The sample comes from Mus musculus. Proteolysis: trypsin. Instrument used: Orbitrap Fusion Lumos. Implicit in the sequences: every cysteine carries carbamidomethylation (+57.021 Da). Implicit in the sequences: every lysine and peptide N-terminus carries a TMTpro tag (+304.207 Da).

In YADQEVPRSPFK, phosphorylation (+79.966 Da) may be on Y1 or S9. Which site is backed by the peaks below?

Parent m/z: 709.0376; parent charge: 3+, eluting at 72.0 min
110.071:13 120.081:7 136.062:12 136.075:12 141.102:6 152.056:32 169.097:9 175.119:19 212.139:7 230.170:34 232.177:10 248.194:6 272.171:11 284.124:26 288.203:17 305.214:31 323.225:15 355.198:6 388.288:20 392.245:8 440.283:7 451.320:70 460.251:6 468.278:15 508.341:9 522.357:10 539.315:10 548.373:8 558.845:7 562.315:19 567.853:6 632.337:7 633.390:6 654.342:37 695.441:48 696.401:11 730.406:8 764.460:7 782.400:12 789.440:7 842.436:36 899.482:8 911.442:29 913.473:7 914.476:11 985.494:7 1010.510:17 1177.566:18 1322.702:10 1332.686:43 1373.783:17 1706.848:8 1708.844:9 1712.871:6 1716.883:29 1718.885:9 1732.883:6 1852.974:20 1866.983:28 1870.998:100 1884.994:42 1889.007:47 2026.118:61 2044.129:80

Localization to S9 is in line with b3 at 654.342, b5 at 911.442 and b6 at 1010.510; localization to Y1 is not. Assigned site S9: YADQEVPRS[Phospho]PFK.

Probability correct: 0.99
Peak identities:
ion	m/z
imm(F)	120.081
imm(Y)	136.075
tag ion	305.214
a1	440.283
y1	451.320
b1	468.278
b2	539.315
y7-H3PO4²⁺	558.845
b8²⁺	632.337
b3	654.342
y3	695.441
y4-H3PO4	764.460
b4	782.400
b5	911.442
b6	1010.510
b9-H3PO4	1332.686
y9-H3PO4	1373.783